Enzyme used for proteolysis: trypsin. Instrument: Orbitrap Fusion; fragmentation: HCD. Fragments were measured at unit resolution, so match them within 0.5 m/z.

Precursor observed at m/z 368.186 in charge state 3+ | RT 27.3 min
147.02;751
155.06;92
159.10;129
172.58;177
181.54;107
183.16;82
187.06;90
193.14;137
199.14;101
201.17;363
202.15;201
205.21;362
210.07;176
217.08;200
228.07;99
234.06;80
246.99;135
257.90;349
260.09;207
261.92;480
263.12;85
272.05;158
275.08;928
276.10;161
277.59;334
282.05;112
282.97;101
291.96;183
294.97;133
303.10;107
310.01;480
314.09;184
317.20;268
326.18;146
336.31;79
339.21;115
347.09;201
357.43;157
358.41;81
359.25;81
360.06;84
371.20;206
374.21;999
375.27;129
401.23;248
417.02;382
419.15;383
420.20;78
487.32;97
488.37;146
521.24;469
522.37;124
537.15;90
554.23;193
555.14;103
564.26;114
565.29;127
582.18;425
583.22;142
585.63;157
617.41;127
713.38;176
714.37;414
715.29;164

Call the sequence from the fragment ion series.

Charge 3+ and m/z 368.186 put the neutral mass of the precursor at 1101.536 Da.

The y ions, taken from the C-terminus, build up from water plus a proton (19.018):
y1 147.02: +128.00 = K/Q
y2 260.09: +113.07 = L/I
y3 317.20: +57.11 = G
y4 374.21: +57.01 = G
y5 521.24: +147.03 = F
MH+ - last y ion: 581.30 = an unassigned stretch

b ions read from the N-terminal end; the starting point is a proton (1.007):
b2 275.08: +274.07 = tentatively C(+57.02) + N, or H + H, order unknown
b4 419.15: +144.07 = tentatively G + S, order unknown
b5 582.18: +163.03 = Y

These steps get as far as <274.07><144.07>YFGGL(K/Q), leaving the gaps open. Leu and Ile weigh the same, so both are written L.

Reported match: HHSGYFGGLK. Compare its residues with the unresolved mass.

274.07 Da is HH, whose residues add up to 274.118.
144.07 Da is SG, whose residues add up to 144.053.
Calculated mass 1101.536 Da; observed 1101.536 Da.

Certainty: very strong
Assignments:
147.02 y1
181.54 b3^2
210.07 b4^2
260.09 y2
275.08 b2
317.20 y3
371.20 y7^2
374.21 y4
375.27 y4 iso1
419.15 b4
420.20 b4 iso1
521.24 y5
522.37 y5 iso1
582.18 b5
583.22 b5 iso1